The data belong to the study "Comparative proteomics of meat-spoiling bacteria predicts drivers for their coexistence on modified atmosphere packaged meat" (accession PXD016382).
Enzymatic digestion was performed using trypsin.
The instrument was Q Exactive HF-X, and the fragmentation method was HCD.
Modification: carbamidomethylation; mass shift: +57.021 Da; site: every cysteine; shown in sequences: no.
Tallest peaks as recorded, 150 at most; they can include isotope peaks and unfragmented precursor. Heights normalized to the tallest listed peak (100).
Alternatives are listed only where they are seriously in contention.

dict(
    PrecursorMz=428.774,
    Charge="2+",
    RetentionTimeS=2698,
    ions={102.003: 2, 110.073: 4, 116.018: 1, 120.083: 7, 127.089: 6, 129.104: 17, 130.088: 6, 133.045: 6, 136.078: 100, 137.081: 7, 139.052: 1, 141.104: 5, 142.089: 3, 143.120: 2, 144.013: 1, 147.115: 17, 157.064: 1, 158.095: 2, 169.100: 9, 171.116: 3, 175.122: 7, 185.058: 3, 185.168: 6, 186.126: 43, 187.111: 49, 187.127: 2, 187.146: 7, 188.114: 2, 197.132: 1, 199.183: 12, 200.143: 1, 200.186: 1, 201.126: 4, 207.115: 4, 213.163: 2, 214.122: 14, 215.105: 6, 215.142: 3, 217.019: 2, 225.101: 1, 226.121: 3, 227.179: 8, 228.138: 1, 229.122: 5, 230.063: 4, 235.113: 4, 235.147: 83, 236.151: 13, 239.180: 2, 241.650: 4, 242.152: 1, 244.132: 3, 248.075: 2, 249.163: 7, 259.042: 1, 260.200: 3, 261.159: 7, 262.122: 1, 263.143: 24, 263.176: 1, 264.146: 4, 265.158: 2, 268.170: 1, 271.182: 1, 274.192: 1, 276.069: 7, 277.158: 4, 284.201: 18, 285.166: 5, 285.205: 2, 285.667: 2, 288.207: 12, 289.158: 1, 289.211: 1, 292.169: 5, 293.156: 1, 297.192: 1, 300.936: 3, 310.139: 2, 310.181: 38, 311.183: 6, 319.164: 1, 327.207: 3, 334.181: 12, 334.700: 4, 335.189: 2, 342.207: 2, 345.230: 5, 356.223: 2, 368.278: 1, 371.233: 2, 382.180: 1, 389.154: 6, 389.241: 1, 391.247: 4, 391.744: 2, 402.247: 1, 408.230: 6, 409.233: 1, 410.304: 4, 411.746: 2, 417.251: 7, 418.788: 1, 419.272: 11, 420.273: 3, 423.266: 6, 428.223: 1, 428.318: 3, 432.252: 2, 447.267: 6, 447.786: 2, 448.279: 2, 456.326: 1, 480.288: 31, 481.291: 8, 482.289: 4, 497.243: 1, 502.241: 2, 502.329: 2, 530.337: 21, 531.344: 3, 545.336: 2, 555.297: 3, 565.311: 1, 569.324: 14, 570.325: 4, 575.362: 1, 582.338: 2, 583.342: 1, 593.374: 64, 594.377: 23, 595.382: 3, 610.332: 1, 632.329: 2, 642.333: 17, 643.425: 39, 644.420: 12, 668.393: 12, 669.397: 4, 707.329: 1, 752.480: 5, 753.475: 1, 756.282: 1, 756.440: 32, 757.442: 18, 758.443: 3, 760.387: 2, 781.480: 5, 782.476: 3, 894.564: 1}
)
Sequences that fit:
  NVIIEIR	confident
PTMs: none
Elemental formula: C38H69N11O11
Matched intensity: 18%
Species: Brochothrix thermosphacta
Stretches of unproven order: N1-V2
Annotated peaks: 158.095: y1-NH3+, 175.122: y1+, 186.126: a2+, 214.122: b2+, 271.182: y2-NH3+, 288.207: y2+, 289.211: y2+ isotope, 310.181: b3-NH3+, 311.183: b3-NH3+ isotope, 327.207: b3+, 356.223: internal IIE, 417.251: y3+, 423.266: b4-NH3+, 530.337: y4+, 531.344: y4+ isotope, 643.425: y5+